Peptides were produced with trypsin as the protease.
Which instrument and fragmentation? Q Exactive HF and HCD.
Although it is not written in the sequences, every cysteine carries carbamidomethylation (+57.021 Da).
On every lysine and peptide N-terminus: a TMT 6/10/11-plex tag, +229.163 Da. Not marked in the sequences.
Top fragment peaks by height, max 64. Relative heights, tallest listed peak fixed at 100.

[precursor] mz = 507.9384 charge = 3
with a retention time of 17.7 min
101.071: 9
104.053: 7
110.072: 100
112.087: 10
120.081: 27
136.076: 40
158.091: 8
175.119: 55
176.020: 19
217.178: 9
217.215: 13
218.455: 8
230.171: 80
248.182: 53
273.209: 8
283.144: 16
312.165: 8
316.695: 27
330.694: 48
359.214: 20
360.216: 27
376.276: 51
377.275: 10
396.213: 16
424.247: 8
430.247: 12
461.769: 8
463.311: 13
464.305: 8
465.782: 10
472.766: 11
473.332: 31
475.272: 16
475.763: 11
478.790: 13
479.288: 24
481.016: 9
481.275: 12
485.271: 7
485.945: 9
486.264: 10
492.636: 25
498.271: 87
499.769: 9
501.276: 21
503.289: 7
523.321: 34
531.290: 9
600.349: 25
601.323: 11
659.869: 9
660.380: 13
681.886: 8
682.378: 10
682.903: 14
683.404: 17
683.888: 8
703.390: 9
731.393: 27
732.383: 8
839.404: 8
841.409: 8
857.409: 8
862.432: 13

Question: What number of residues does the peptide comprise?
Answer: Residues: 12.

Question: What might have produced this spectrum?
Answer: HGVHMMVATPGR
Reliability: firm

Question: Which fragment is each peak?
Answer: immonium M at 104.053, immonium H at 110.072, immonium R-NH3 at 112.087, y1-NH3 at 158.091, y1 at 175.119, intact tag at 230.171, y3-NH3 at 312.165, b4++ at 330.694, b5++ at 396.213, b2 at 424.247, y4 at 430.247, y5 at 501.276, b3 at 523.321, y6 at 600.349, b4 at 660.380, y7 at 731.393, y8 at 862.432